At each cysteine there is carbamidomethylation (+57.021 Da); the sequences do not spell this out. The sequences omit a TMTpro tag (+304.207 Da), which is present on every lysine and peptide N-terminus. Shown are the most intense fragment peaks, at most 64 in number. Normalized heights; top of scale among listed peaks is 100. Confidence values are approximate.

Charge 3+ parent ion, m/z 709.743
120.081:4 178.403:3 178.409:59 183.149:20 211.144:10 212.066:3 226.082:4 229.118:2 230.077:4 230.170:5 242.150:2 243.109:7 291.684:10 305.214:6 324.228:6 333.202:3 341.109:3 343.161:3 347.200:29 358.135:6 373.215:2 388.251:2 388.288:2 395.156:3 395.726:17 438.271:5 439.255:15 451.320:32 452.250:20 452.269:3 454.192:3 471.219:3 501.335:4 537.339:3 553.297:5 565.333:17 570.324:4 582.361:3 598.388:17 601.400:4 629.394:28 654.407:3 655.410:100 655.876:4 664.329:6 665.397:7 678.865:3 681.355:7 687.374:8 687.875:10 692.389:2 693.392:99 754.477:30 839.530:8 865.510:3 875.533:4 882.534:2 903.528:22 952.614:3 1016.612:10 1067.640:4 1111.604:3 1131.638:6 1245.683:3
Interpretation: M[Oxidation]LQPLLDNQVGFK 99%
Modifications: oxidation on M1
Formula: C84[13C]14H161N19[15N]4O26S
Matched intensity: 72%
Bond coverage: 11 of 12
Protein's organism: Homo sapiens
Cleavage: one end was not made by the enzyme
Order not shown by the fragments: P4-L5
Explained peaks:
655.410,y3
693.392,b3
451.320,y1
754.477,y4
629.394,b3-64
903.528,b5
183.149,PL-28 internal
452.250,b1
598.388,y2
565.333,b2
439.255,PLLD internal
1016.612,b6
211.144,PL internal
839.530,b5-64
681.355,PLLDNQ internal
243.109,NQ internal
665.397,a3
1131.638,b7
358.135,DNQ internal
305.214,tag ion
324.228,PLL internal
553.297,PLLDN internal
501.335,b2-64
875.533,a5
230.077,DN internal
120.081,Imm-F
1067.640,b7-64
343.161,LDN internal
1245.683,b8
1111.604,y7
952.614,b6-64
537.339,a2
865.510,y5-17
471.219,LDNQ internal
882.534,y5
229.118,LD internal
242.150,LQ internal

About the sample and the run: The sample derives from Homo sapiens. Experimental condition: strain: HCT116; material: cell lysate; extract: soluble fraction after 48-58 °C heat gradient; multiplexed treatments: water control, O-acetyl-ADP-ribose, ADP-ribose, nicotinamide, NAD, AMP (1 mM each). Peptides were generated by digestion with trypsin. Setup: Orbitrap Fusion Lumos, HCD.